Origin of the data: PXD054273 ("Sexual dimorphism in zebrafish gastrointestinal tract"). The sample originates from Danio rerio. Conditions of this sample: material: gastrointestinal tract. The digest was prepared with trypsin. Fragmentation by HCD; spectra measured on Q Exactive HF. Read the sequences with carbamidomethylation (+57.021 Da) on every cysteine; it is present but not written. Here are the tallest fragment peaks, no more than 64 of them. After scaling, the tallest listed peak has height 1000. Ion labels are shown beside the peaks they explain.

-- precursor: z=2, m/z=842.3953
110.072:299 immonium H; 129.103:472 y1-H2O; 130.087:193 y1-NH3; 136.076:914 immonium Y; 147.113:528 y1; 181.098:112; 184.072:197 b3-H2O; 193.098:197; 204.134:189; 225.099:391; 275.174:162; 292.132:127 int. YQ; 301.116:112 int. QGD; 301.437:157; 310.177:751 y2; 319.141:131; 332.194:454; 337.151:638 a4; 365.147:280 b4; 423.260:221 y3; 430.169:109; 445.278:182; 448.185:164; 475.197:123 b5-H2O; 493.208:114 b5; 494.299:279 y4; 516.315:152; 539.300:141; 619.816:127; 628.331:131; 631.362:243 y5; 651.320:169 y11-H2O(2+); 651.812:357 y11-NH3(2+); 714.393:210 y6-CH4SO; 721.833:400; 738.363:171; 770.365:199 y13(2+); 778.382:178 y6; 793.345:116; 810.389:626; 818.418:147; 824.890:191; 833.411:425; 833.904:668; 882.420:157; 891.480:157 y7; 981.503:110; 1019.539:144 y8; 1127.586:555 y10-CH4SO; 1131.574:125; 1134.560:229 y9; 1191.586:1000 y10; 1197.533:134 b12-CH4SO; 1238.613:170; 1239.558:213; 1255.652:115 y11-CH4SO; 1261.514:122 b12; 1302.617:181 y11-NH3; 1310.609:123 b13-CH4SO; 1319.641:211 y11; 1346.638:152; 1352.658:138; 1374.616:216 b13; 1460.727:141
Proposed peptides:
* GSGYQGDQIM[Oxidation]HALYK | 99%
Mods: oxidation on M10; Precursor error: +2.3 ppm; Intensity explained: 59%; Taxon: Danio rerio